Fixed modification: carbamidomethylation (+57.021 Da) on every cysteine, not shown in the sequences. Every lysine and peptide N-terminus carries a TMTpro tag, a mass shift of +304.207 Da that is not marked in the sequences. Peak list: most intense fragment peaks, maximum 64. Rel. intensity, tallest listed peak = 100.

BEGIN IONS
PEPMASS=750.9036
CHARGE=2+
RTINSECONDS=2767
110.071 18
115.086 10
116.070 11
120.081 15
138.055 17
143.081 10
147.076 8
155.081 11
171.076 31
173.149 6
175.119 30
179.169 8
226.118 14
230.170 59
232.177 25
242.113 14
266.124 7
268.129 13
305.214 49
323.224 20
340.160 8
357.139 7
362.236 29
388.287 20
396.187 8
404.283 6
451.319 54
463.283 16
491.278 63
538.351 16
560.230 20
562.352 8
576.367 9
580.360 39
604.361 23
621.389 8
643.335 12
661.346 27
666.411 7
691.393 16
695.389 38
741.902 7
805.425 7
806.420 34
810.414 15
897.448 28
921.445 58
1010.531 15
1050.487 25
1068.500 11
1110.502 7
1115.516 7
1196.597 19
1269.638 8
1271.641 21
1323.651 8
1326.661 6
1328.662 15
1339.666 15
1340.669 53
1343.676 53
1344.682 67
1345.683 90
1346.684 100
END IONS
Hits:
1. GQ(+0.98)LSDDEK - confident, 99%
Mods: deamidation on Q2
Elemental formula: C51[13C]14H107N11[15N]4O24
Theoretical neutral mass: 1499.7964 Da
Precursor error: -2.5 ppm
Share of listed intensity explained: 36%
Source protein: Myosin-11 (MYH11, P35749)
Residues: 5-12
Protein's organism: Homo sapiens
Measured neutral mass: 1499.793 Da
Order not shown by the fragments: none
Assignments: cleaved tag = 305.214; b1 = 362.236; y1 = 451.319; a2 = 463.283; b2 = 491.278; y2-H2O = 562.352; a3 = 576.367; y2 = 580.360; b3 = 604.361; b4 = 691.393; y3 = 695.389; precursor-H2O 2+ = 741.902; b5 = 806.420; y4 = 810.414; y5 = 897.448; b6 = 921.445; y6 = 1010.531; b7 = 1050.487

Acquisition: The biological source of the sample is Homo sapiens. The peptides come from proteins digested with trypsin. The fragmentation method was HCD, and the measurements were made on Orbitrap Exploris 480.